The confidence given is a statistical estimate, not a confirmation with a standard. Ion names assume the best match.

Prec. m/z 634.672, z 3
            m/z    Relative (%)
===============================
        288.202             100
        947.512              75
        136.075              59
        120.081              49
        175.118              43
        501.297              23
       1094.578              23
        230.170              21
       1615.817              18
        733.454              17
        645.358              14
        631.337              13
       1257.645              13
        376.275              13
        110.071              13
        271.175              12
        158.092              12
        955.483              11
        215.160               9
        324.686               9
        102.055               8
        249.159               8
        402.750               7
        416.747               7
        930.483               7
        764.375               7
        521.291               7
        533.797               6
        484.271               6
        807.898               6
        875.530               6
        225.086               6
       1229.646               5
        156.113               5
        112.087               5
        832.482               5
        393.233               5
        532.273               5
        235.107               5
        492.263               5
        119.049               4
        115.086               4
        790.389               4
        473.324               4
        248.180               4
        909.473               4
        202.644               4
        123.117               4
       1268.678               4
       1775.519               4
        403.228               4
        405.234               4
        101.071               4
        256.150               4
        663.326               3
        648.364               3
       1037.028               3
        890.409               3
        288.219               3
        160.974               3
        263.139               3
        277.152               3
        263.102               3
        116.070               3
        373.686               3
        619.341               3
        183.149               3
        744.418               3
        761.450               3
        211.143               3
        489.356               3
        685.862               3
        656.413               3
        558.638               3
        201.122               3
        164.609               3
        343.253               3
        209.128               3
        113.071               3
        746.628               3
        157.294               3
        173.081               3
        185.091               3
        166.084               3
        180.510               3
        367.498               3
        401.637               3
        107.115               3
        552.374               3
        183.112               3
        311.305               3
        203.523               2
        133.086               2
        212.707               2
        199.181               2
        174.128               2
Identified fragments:
175.118 y1
288.202 y2
403.228 y3
532.273 y4
645.358 y5
955.483 y7
501.297 b2
648.364 b3
324.686 b3++
761.450 b4
832.482 b5
416.747 b5++
947.512 b6
1094.578 b7
1257.645 b8
685.862 b9++
807.898 b11++
158.092 y1-NH3
271.175 y2-NH3
484.271 b2-NH3
631.337 b3-NH3
744.418 b4-NH3
930.483 b6-NH3
733.454 a4
1229.646 a8
235.107 internal DF-CO
249.159 internal YL-CO
263.102 internal DF
277.152 internal YL
102.055 immonium E
112.087 immonium R-NH3
120.081 immonium F
136.075 immonium Y
230.170 cleaved tag
Possible sequences:
- [TMT6plex]-RDFLADFYLEDLR | firm
Modifications: a TMT 6/10/11-plex tag on the N-terminus | Formula: C85[13C]4H133N20[15N]O25 | Cleavages seen: 11 of 12 | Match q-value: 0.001 | Species: Nematostella vectensis | Measured neutral mass: 1900.994 Da | Order taken from the database: R1-D2

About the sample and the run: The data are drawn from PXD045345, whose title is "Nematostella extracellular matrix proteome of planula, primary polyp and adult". In terms of species, the sample is from Nematostella vectensis. The sample: material: decellularized mesoglea (extracellular matrix). Enzyme used for proteolysis: trypsin. Spectrometer: Q Exactive.